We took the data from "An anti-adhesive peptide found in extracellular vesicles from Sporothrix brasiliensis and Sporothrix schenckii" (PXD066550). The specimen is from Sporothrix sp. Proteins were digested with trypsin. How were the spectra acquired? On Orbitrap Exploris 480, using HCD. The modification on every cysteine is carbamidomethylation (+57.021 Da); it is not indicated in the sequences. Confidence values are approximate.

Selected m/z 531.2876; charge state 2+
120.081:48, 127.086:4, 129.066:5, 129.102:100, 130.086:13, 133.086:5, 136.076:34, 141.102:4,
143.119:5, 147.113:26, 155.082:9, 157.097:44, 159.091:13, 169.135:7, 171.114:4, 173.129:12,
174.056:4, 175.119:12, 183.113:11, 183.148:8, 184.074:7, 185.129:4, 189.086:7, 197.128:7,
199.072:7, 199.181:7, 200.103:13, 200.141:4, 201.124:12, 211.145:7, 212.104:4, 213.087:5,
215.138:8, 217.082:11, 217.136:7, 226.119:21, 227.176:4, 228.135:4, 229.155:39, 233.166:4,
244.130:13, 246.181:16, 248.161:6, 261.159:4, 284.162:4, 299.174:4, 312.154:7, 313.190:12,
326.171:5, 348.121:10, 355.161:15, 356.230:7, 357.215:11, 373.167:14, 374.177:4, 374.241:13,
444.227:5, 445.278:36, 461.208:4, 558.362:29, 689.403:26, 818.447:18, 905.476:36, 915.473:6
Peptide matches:
1. (carb)-LSEMLAQVK: 0.90
PTMs: carbamylation on the N-terminus
Monoisotopic mass: 1060.5587 Da
Intensity explained: 65%
Protein match: P24 complex component (EMP24, A0ABP0CB54)
Residues: 139-147
Fragment assignments:
129.102	a1
130.086	y1-NH3
147.113	y1
157.097	b1
185.129	int(LA)
189.086	int(SE-CO)
199.072	int(SE-H2O)
200.103	int(AQ)
200.141	int(QV-CO)
217.082	int(SE)
226.119	b2-H2O
228.135	int(QV)
229.155	y2-NH3
244.130	b2
246.181	y2
299.174	int(AQV)
313.190	int(LAQ)
348.121	int(SEM)
355.161	b3-H2O
356.230	y3-H2O
357.215	y3-NH3
374.177	int(EML)
374.241	y3
444.227	int(MLAQ)
445.278	y4
461.208	int(SEML)
558.362	y5
689.403	y6
818.447	y7
905.476	y8
915.473	b8